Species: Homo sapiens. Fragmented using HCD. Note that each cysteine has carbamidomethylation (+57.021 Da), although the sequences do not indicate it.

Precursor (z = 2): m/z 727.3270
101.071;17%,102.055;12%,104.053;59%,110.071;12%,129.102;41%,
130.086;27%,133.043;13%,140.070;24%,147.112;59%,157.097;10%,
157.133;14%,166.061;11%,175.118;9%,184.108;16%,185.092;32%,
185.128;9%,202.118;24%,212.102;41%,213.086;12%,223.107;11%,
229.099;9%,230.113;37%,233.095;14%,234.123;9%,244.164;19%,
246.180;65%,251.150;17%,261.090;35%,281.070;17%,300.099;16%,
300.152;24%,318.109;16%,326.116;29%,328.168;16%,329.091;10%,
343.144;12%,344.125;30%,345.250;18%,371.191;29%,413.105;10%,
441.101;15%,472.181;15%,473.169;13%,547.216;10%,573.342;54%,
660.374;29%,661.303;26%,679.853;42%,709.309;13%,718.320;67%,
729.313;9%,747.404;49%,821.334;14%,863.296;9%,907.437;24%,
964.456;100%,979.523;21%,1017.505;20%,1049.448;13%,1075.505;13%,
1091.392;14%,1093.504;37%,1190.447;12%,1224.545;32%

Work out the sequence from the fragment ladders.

The uncharged mass of the precursor at m/z 727.3270 (2+) is 1452.639 Da.

y series, C-terminal residue first, counted from water plus a proton (19.018):
y1 147.112: +128.094 = K
y2 246.180: +99.068 = V
y3 345.250: +99.070 = V
y5 573.342: +228.092 = possibly D + L/I, or E + V, or M + P, or N + N (order not shown)
y6 660.374: +87.032 = S
y7 747.404: +87.030 = S
y8 907.437: +160.033 = C(+57.02)
y9 964.456: +57.019 = G
y10 1093.504: +129.048 = E
y11 1224.545: +131.041 = M
Remaining mass between the last y ion and MH+: 229.10 = possibly Q + T (order not shown)

b series from the N-terminal end, starting value H+ (1.007):
b2 230.113: +229.106 = possibly Q + T (order not shown)
b? 547.216: +317.103 = possibly M + W (order not shown)

So far the sequence reads <229.106>MEGCSS<228.092>VVK, with masses in place of the unread parts.

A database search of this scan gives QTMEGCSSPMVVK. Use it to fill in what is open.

229.106 Da is QT, whose residues add up to 229.106.
228.092 Da is PM, whose residues add up to 228.093.
The whole peptide comes to 1452.641 Da, against 1452.639 measured.

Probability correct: 99%
Peak identities:
- 101.071: a1
- 102.055: immonium E
- 104.053: immonium M
- 129.102: y1-H2O
- 130.086: y1-NH3
- 133.043: immonium C(cam)
- 147.112: y1
- 157.097: internal SP-CO
- 185.092: internal SP
- 202.118: a2
- 212.102: b2-H2O
- 213.086: b2-NH3
- 229.099: internal PM
- 230.113: b2
- 233.095: internal TM
- 246.180: y2
- 261.090: internal ME
- 300.099: internal MEG-H2O
- 318.109: internal MEG
- 328.168: internal PMV
- 343.144: b3-H2O
- 344.125: b3-NH3
- 345.250: y3
- 472.181: b4-H2O
- 473.169: b4-NH3
- 547.216: b5
- 573.342: y5
- 660.374: y6
- 718.320: precursor-H2O 2+
- 747.404: y7
- 863.296: b8-H2O
- 907.437: y8
- 964.456: y9
- 1091.392: b10-H2O
- 1093.504: y10
- 1224.545: y11